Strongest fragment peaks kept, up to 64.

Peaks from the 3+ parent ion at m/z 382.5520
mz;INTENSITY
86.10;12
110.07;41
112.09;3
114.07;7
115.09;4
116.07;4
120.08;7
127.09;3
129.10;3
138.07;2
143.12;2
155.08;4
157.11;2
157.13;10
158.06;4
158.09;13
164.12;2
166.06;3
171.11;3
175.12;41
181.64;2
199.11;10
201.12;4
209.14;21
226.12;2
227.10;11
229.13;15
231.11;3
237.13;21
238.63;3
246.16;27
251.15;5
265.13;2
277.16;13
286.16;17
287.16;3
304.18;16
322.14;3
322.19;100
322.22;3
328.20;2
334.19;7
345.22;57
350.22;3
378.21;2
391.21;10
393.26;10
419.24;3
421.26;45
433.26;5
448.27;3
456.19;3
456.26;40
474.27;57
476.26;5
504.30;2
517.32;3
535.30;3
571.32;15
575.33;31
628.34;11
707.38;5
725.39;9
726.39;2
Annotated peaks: y1 +R (175.12); y2 +A (246.16); y3 +V (345.22); y4 +E (474.27); y5 +P (571.32); y5++ (286.16); y6 +G (628.34); y7 +P (725.39); b3 +AIH (322.19); b4 +V (421.26); b6 +PG (575.33); y1-H2O (157.11); y1-NH3 (158.09); y2-NH3 (229.13); y3-NH3 (328.20); y4-H2O (456.26); y5-H2O++ (277.16); y7-H2O (707.38); b3-H2O (304.18); a2 (157.13); a4 (393.26); internal PG-CO (127.09); internal VA-CO (143.12); internal PG (155.08); internal VA (171.11); internal PE-CO (199.11); internal HV-CO (209.14); internal PE (227.10); internal HV (237.13); internal IH (251.15); internal HVP (334.19); internal IHV (350.22); internal HVPG (391.21); imm(L/I) (86.10); imm(H) (110.07); imm(R-NH3) (112.09)
Suggested sequence: AIHVPGPEVAR - high
Calculated mass: 1144.6353 Da; Mass error: -1.0 ppm; Matched intensity: 88%; Cleavages seen: 8 of 10; Precursor neutral mass: 1144.634 Da; Termini: one end was not made by the enzyme; Stretches of unproven order: A1-H3

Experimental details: In terms of species, the sample is from Arabidopsis thaliana. Recorded for this sample: genotype: DCS1 overexpression (YFP tag); treatment: immunoprecipitation bait DCS1 (YFP tag). Protease for the digest: trypsin. Acquired on Orbitrap Fusion with HCD.